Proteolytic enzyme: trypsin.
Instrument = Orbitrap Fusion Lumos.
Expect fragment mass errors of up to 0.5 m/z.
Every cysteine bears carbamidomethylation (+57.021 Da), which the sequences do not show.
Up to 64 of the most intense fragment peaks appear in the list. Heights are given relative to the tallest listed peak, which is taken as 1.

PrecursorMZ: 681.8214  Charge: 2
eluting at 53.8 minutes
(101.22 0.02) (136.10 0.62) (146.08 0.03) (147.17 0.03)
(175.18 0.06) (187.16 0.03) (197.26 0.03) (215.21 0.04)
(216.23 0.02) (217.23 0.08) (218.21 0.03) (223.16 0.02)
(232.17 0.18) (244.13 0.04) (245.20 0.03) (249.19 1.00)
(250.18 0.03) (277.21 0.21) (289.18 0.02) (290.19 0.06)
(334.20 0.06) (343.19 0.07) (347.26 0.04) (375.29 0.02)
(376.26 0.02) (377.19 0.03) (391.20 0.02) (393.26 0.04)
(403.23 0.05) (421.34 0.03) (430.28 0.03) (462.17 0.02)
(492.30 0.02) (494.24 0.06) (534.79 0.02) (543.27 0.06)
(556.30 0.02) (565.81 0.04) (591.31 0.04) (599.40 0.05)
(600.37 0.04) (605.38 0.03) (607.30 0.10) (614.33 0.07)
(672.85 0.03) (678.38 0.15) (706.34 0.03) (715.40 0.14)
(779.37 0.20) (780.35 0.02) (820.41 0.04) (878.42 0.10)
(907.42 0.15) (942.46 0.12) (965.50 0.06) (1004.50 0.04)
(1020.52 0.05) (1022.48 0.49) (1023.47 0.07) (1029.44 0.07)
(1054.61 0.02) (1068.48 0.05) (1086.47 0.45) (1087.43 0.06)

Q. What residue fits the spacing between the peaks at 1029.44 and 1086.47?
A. The two peaks differ by 57.03; this matches glycine (G), residue mass 57.02.

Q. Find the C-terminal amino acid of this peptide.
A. R, arginine.

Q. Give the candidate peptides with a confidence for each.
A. YIGSYTALM(+15.99)DGR - 99%

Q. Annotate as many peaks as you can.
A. 175.18 -> y1 | 232.17 -> y2 | 347.26 -> y3 | 494.24 -> y4 | 607.30 -> y5 | 678.38 -> y6 | 779.37 -> y7 | 942.46 -> y8 | 1029.44 -> y9 | 1086.47 -> y10 | 277.21 -> b2 | 334.20 -> b3 | 421.34 -> b4 | 215.21 -> y2-NH3 | 1068.48 -> y10-H2O | 403.23 -> b4-H2O | 249.19 -> a2 | 393.26 -> a4 | 556.30 -> a5 | 672.85 -> parent-H2O 2+ | 780.35 -> y7 13C | 1087.43 -> y10 13C

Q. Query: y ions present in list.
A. y1, y2, y3, y4, y5, y6, y7, y8, y9 and y10.

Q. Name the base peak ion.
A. At m/z 249.19 the ion is a2, which denotes the first 2 residues (YI), charge 1+, minus CO.